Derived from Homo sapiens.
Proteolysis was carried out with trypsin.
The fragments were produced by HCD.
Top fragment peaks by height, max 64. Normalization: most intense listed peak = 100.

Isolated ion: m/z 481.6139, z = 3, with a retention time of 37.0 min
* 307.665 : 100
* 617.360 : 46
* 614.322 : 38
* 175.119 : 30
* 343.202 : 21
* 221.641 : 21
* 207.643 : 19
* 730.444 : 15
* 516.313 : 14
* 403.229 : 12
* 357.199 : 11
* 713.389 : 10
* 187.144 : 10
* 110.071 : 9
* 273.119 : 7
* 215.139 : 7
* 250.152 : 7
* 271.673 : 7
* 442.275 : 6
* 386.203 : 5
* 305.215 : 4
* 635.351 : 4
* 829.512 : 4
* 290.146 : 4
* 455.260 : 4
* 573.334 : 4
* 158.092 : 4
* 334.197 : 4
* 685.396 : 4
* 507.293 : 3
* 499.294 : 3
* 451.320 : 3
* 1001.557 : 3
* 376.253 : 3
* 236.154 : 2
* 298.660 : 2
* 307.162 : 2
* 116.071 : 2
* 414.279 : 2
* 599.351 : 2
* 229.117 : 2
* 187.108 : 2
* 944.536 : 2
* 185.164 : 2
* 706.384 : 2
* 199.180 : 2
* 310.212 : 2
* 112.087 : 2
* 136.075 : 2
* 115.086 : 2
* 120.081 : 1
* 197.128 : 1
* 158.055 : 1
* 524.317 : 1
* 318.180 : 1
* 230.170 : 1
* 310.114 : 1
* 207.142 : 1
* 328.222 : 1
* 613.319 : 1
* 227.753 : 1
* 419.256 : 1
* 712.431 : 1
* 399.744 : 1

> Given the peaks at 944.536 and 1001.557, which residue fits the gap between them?
Spacing 57.021 -> glycine (G), residue mass 57.021.

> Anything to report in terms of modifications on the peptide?
Yes: a TMTpro tag on the N-terminus.

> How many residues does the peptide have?
Residue count: 10.

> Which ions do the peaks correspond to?
y1: 175.12
y2: 290.15
y3: 403.23
y4: 516.31
y5: 617.36
y6: 730.44
y7: 829.51
y8: 944.54
y9: 1001.56
b1: 442.28
b1^2+: 221.64
b2: 499.29
b2^2+: 250.15
b3: 614.32
b3^2+: 307.67
b4: 713.39
b4^2+: 357.20
y1-NH3: 158.09
y2-NH3: 273.12
y3-NH3: 386.20
y5-H2O: 599.35
y6-H2O: 712.43
b3-H2O^2+: 298.66
b6-H2O^2+: 455.26
a1: 414.28
a4: 685.40
internal IT-CO: 187.14
internal IT-H2O: 197.13
internal IT: 215.14
internal ID: 229.12
internal ITI-H2O: 310.21
internal ITI: 328.22
imm(H): 110.07
imm(R-NH3): 112.09
intact tag: 305.22

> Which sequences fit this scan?
(+304.21)-HGDVITIIDR
Estimated confidence: 0.99

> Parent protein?
Proliferation marker protein Ki-67 (MKI67, P46013), residues 84 to 93.